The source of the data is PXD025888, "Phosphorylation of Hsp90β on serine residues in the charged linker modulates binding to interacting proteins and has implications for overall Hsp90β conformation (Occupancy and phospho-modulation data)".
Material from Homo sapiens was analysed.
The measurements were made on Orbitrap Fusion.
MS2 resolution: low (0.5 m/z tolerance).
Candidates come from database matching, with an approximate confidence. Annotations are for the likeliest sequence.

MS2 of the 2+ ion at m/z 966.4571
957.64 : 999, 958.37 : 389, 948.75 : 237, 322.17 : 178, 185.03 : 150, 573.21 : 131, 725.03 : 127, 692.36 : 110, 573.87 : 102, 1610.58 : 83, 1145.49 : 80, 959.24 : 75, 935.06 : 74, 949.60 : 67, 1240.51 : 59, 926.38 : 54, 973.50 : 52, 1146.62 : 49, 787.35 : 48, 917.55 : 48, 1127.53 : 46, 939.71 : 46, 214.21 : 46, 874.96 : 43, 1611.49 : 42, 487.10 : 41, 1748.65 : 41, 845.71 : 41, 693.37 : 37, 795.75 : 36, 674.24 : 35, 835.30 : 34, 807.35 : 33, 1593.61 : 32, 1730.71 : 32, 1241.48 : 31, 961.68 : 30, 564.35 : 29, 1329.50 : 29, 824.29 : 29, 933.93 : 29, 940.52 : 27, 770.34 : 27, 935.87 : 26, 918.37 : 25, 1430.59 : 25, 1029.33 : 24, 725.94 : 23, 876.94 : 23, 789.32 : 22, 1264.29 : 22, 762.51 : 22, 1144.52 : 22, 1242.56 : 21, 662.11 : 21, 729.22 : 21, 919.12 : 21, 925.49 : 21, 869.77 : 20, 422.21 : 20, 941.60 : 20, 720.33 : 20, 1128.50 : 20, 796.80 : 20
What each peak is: 957.64 is precursor-H2O^2+, 958.37 is precursor-NH3^2+, 322.17 is y2, 185.03 is y1, 573.21 is y9^2+, 692.36 is y5, 1610.58 is b14, 1145.49 is y9, 1240.51 is b11, 973.50 is y7, 1146.62 is y9 M+1, 787.35 is b7, 1127.53 is y9-H2O, 214.21 is a2, 1611.49 is b14 M+1, 693.37 is y5 M+1, 807.35 is y6, 1593.61 is b14-NH3, 1730.71 is b15-NH3, 1241.48 is b11 M+1, 1329.50 is y11-H2O, 770.34 is b7-NH3, 789.32 is y6-H2O
Interpretation: QLSQQSDGDR[Label:13C(6)15N(4)]DLQEHR[Label:13C(6)15N(4)]
Match confidence: 99%
Elemental formula: C63[13C]12H122N20[15N]8O31 | Mass error: +0.0 ppm | Backbone bonds with an ion: 6 of 15 | Protein: Exocyst complex component 8 (EXOC8, Q8IYI6) | Location: 30-45 | Order not shown by the fragments: Q1-D7, G8-D9, L12-E14